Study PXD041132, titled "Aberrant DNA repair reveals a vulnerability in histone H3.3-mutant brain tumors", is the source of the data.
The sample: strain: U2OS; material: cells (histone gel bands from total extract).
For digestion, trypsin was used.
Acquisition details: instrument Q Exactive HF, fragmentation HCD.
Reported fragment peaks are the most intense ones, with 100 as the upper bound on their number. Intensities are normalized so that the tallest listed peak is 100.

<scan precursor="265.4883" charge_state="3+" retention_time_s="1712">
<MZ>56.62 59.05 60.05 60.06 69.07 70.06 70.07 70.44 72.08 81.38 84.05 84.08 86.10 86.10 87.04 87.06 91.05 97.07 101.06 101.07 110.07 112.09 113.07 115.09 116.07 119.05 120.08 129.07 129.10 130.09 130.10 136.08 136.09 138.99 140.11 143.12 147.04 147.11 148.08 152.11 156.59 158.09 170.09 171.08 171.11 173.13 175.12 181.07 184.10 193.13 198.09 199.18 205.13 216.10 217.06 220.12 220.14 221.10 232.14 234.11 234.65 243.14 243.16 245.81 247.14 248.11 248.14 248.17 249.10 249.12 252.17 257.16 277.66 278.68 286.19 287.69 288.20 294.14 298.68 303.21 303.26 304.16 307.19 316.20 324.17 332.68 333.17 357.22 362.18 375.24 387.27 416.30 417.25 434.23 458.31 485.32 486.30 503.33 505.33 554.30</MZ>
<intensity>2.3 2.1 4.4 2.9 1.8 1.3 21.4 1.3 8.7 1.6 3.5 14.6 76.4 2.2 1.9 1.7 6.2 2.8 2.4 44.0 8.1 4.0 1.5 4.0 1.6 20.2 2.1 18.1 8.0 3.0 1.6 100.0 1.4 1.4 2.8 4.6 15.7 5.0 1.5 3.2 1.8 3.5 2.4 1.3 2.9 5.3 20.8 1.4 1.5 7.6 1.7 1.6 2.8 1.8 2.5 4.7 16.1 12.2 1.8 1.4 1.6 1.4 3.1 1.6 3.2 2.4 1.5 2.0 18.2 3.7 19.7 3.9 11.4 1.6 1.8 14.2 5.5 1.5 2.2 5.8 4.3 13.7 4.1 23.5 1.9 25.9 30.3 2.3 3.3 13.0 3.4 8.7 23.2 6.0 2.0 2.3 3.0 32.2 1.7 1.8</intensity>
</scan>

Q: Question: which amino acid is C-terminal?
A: Lysine, i.e. K.

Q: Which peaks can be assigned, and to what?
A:
Y immonium	136.08
L/I immonium	86.10
y4	503.33
y6++	316.20
y4++	252.17
K-NH3 immonium	84.08
y5++	287.69
y1-H2O	129.10
y2	303.21
y1	147.11
S immonium	60.05
y6-H2O++	307.19
R-NH3 immonium	112.09
y4-H2O++	243.16
y1-NH3	130.09
y4-NH3	486.30
y4-H2O	485.32
int(SLR)	357.22
y2-NH3	286.19
int(GAS)	216.10
int(GAS-H2O)	198.09
y5-H2O++	278.68

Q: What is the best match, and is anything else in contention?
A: YGASLRK
Match confidence: very high
Other candidates: none